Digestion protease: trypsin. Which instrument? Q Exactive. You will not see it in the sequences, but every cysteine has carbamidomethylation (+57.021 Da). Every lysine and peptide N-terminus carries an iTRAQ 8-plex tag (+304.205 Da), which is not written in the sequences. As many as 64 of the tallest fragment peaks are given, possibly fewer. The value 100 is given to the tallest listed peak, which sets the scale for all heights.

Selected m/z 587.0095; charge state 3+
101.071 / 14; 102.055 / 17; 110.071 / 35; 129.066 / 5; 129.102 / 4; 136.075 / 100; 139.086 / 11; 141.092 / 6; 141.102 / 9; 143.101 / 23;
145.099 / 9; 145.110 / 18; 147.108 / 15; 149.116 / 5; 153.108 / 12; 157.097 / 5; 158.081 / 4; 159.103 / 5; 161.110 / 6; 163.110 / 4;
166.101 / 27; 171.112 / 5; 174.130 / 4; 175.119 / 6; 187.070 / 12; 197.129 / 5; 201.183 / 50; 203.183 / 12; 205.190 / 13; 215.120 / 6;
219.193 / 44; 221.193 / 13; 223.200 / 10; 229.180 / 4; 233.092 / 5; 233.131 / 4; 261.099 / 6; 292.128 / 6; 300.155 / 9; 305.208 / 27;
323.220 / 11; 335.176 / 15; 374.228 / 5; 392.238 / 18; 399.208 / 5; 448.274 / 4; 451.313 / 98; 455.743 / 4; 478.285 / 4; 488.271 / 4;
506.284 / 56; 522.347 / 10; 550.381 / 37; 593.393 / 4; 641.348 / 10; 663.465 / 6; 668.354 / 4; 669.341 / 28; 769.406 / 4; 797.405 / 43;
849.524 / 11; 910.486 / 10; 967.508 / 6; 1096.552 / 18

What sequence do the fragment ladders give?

Neutral precursor mass: 1758.007 Da, from m/z 587.0095 at charge 3+.

y ladder, read from the C-terminal end, beginning with water plus a proton (19.018):
y1 451.313: +432.295 = K(+304.21)
y2 550.381: +99.068 = V
y3 663.465: +113.084 = L/I
y5 849.524: +186.059 = a gap consistent with A + D, or E + G
Last y -> MH+ (whole peptide): 909.49 = an open gap

Here is the b series, read from the N-terminus and starting from a proton (1.007):
b1 392.238: +391.231 = S with the terminal +304.21
b2 506.284: +114.046 = N
b3 669.341: +163.057 = Y
b4 797.405: +128.064 = Q
b5 910.486: +113.081 = L/I
b6 967.508: +57.022 = G
b7 1096.552: +129.044 = E
From the final b ion to the full peptide (MH+, water subtracted): 644.45 = an open gap

The matched peptide is SNYQLGELVK, calculated mass 1758.014 Da. These steps cannot tell L from I.

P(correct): 0.99
Identified fragments:
mz,ion
101.071,immonium Q
102.055,immonium E
136.075,immonium Y
171.112,int(LG)
187.070,int(GE)
292.128,int(YQ)
300.155,int(LGE)
305.208,cleaved tag
392.238,b1+
451.313,y1+
478.285,a2+
488.271,b2-H2O+
506.284,b2+
550.381,y2+
641.348,a3+
663.465,y3+
669.341,b3+
769.406,a4+
797.405,b4+
849.524,y5+
910.486,b5+
967.508,b6+
1096.552,b7+